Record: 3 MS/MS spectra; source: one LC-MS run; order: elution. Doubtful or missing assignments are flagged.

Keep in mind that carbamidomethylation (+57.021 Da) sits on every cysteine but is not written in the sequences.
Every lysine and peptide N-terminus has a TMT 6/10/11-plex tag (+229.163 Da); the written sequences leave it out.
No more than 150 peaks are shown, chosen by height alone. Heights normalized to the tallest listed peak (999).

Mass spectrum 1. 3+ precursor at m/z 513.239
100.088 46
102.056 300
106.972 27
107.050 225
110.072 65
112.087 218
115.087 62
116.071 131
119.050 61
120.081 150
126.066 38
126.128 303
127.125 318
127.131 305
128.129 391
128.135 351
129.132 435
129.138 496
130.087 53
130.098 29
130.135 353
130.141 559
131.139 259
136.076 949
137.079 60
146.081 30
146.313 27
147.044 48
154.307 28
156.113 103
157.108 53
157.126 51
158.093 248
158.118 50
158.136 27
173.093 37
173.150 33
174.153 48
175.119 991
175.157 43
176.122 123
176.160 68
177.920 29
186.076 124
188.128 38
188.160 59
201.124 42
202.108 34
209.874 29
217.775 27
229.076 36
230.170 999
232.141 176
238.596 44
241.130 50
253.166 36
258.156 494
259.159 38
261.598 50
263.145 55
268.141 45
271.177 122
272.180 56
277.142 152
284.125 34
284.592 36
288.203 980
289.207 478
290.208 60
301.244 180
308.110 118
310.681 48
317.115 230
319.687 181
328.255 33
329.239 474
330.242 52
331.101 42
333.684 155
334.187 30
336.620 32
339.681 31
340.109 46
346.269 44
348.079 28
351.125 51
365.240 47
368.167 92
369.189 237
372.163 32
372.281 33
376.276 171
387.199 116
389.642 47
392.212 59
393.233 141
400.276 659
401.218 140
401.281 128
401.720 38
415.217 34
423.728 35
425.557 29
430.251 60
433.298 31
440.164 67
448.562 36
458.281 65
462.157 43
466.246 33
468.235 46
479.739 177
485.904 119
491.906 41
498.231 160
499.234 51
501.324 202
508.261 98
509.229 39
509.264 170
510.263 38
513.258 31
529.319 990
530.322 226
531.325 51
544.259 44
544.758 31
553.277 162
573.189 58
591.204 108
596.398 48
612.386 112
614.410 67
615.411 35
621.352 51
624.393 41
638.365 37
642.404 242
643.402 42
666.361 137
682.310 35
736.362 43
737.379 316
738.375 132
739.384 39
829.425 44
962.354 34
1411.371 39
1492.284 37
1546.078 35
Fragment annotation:
175.119: y1 +R
329.239: b1 +V
400.276: b2 +A
553.277: b3 +E[Cation:Al]
666.361: b4 +L
829.425: b5 +Y
157.108: y1-H2O
158.093: y1-NH3
258.156: y2-CH4SO
387.199: y3-CH4SO
301.244: a1
372.281: a2
638.365: a4
491.906: p-CH4SO 3+
102.056: imm. E
112.087: imm. R-NH3
136.076: imm. Y
230.170: intact tag
126.128: tag reporter
127.125: tag reporter
127.131: tag reporter
128.129: tag reporter
128.135: tag reporter
129.132: tag reporter
129.138: tag reporter
130.135: tag reporter
130.141: tag reporter
131.139: tag reporter
137.079: imm. Y isotope
176.122: y1 isotope
259.159: y2-CH4SO isotope
330.242: b1 isotope
401.281: b2 isotope
Sequence: VAELYEEEM[Oxidation]R with an aluminium ion in place of three protons (+23.958 Da); the site is not settled 0.90
Neutral mass: 1536.695 Da

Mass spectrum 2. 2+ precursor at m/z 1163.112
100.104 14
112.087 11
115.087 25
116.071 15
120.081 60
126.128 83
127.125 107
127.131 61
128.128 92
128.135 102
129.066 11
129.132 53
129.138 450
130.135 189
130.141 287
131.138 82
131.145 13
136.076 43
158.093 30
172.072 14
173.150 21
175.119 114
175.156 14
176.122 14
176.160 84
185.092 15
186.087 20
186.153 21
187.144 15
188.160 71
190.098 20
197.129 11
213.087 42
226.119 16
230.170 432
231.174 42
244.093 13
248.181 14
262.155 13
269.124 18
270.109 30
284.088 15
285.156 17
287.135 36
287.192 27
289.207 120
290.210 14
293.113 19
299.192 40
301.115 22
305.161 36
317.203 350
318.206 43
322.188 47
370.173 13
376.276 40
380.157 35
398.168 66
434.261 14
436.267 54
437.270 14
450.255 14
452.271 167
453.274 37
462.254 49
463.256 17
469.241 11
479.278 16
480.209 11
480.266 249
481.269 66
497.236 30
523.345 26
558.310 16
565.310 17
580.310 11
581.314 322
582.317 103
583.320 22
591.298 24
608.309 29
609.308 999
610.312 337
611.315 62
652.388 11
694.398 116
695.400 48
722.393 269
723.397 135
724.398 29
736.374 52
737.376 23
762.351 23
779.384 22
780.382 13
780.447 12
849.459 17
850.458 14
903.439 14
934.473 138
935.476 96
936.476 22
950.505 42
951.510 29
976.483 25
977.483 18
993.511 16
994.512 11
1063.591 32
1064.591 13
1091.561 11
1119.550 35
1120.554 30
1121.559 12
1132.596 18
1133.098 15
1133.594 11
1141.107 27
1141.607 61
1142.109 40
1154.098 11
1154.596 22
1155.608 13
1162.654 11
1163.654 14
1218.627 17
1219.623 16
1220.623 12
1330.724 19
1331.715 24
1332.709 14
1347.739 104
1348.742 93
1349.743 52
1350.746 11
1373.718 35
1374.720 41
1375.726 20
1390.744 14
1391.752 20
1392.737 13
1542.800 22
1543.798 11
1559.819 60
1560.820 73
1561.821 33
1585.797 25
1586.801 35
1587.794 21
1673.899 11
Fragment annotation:
175.119: y1 +R
322.188: y2 +F
779.384: y6
993.511: y8 +TI
1390.744: y12
317.203: b1 +S
480.266: b2 +Y
609.308: b3 +E
722.393: b4 +L
934.473: b6 +PD
1119.550: b8 +GQ
1218.627: b9 +V
1331.715: b10 +I
158.093: y1-NH3
305.161: y2-NH3
762.351: y6-NH3
976.483: y8-NH3
1373.718: y12-NH3
1585.797: y14-NH3
849.459: y15-H2O 2+
462.254: b2-H2O
591.298: b3-H2O
289.207: a1
452.271: a2
581.314: a3
694.398: a4
1091.561: a8
1154.098: p-NH3 2+
185.092: int PD-CO
186.087: int GQ
213.087: int PD
270.109: int PDG
285.156: int GQV
293.113: int YE
301.115: int DGQ
398.168: int PDGQ
497.236: int PDGQV
112.087: imm. R-NH3
120.081: imm. F
136.076: imm. Y
230.170: intact tag
126.128: tag reporter
127.125: tag reporter
127.131: tag reporter
128.128: tag reporter
128.135: tag reporter
129.132: tag reporter
129.138: tag reporter
130.135: tag reporter
130.141: tag reporter
131.138: tag reporter
131.145: tag reporter
176.122: y1 isotope
231.174: intact tag isotope
290.210: a1 isotope
318.206: b1 isotope
453.274: a2 isotope
463.256: b2-H2O isotope
481.269: b2 isotope
582.317: a3 isotope
583.320: a3 2nd isotope
610.312: b3 isotope
611.315: b3 2nd isotope
695.400: a4 isotope
723.397: b4 isotope
724.398: b4 2nd isotope
780.382: y6 isotope
935.476: b6 isotope
936.476: b6 2nd isotope
977.483: y8-NH3 isotope
994.512: y8 isotope
1120.554: b8 isotope
1121.559: b8 2nd isotope
1154.596: p-NH3 2+ isotope
1219.623: b9 isotope
1220.623: b9 2nd isotope
1332.709: b10 isotope
1374.720: y12-NH3 isotope
1375.726: y12-NH3 2nd isotope
1391.752: y12 isotope
1586.801: y14-NH3 isotope
1587.794: y14-NH3 2nd isotope
Sequence: SYELPDGQVITIGN[Deamidated]ERFR isolated at M+1 0.90
Cleavages seen: 11 of 17 | Neutral mass: 2324.209 Da (M+1 peak) | Order taken from the database: P5-D6, G7-Q8, T11-I12, G13-R16

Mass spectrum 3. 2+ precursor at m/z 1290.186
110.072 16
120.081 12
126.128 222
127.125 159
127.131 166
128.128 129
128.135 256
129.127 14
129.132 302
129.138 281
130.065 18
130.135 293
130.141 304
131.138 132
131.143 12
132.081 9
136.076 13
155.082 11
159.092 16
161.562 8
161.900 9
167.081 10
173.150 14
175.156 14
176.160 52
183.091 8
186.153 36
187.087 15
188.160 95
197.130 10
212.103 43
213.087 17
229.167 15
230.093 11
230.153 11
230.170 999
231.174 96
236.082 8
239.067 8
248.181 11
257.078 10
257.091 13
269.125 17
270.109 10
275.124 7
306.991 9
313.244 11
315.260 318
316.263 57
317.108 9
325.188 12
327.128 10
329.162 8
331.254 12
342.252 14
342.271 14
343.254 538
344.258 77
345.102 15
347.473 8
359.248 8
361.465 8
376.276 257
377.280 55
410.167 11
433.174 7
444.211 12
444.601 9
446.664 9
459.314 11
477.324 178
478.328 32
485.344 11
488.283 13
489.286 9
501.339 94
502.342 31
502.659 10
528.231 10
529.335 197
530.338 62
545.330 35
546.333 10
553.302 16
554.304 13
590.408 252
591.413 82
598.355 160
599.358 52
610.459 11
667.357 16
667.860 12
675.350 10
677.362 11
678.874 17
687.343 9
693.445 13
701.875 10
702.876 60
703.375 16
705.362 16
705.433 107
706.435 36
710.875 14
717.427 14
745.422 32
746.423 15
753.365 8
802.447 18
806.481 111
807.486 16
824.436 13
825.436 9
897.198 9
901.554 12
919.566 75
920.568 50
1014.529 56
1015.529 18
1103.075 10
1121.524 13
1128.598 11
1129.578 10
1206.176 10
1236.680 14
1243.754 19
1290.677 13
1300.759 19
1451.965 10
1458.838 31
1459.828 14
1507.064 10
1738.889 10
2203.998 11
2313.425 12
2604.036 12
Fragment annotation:
376.276: y1 +K
477.324: y2 +T
590.408: y3 +I
705.433: y4 +D
806.481: y5 +T
919.566: y6 +L
1243.754: y9 +PNI
1300.759: y10 +G
1458.838: y12 +GT
343.254: b1 +I
545.330: b2 +W[Oxidation]
705.362: b3 +C
1121.524: b7
359.248: y1-NH3
459.314: y2-H2O
901.554: y6-H2O
687.343: b3-H2O
315.260: a1
677.362: a3
155.082: int GP
212.103: int PN
213.087: int PD
269.125: int GPN
270.109: int GPD
325.188: int PNI
327.128: int GPDG
120.081: imm. F
159.092: imm. W
230.170: intact tag
126.128: tag reporter
127.125: tag reporter
127.131: tag reporter
128.128: tag reporter
128.135: tag reporter
129.127: tag reporter
129.132: tag reporter
129.138: tag reporter
130.135: tag reporter
130.141: tag reporter
131.138: tag reporter
131.143: tag reporter
231.174: intact tag isotope
316.263: a1 isotope
344.258: b1 isotope
377.280: y1 isotope
478.328: y2 isotope
546.333: b2 isotope
591.413: y3 isotope
706.435: y4 isotope
807.486: y5 isotope
920.568: y6 isotope
Sequence: IW[Oxidation]CFGPDGTGPNILTDITK 0.70
Neutral mass: 2578.357 Da

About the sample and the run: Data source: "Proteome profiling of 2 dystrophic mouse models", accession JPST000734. Biological source: Mus musculus. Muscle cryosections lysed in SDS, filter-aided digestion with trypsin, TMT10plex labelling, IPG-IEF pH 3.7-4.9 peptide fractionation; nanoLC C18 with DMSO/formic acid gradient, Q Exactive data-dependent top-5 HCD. The sample: strain: C57BL/6 background; material: tibialis anterior muscle; health: mixed: healthy and Duchenne muscular dystrophy models; multiplexed genotypes: wild type, mdx, mdx52 (3 mice each); fraction: IEF fraction 24. Proteolysis: trypsin. Fragmentation was carried out by HCD, with Q Exactive as the instrument.